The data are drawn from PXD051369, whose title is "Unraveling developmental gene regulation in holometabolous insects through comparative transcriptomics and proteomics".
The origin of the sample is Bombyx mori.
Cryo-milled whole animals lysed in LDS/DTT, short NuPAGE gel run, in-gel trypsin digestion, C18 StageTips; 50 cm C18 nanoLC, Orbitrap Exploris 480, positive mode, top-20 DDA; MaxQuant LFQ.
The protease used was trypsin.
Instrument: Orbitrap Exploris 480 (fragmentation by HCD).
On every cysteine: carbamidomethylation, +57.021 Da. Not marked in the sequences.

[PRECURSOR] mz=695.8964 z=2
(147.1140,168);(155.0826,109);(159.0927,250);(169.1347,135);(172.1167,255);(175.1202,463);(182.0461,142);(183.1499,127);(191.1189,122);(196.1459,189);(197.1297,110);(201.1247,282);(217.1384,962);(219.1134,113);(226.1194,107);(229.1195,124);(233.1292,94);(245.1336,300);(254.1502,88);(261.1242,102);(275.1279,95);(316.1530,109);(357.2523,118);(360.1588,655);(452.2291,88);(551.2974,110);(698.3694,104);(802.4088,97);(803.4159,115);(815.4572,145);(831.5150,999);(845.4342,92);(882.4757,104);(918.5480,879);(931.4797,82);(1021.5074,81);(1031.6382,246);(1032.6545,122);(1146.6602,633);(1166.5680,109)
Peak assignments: 175.1202 = y1 +R, 831.5150 = y7, 918.5480 = y8 +S, 1031.6382 = y9 +I, 1146.6602 = y10 +D, 245.1336 = b2 +ML, 360.1588 = b3 +D, 217.1384 = a2, 201.1247 = int IS, 229.1195 = int LD, 233.1292 = int PY-CO, 261.1242 = int PY, 316.1530 = int DIS
Top hit: MLDISPYVVVVR
Match probability: 90%
Modified residues: none | Matched intensity: 63% | From protein: Cystathionine beta-synthase (A0A8R2R3R1) | Residues: 954-965 | Species: Bombyx mori | Measured neutral mass: 1389.778 Da | Order taken from the database: M1-L2, P6-V11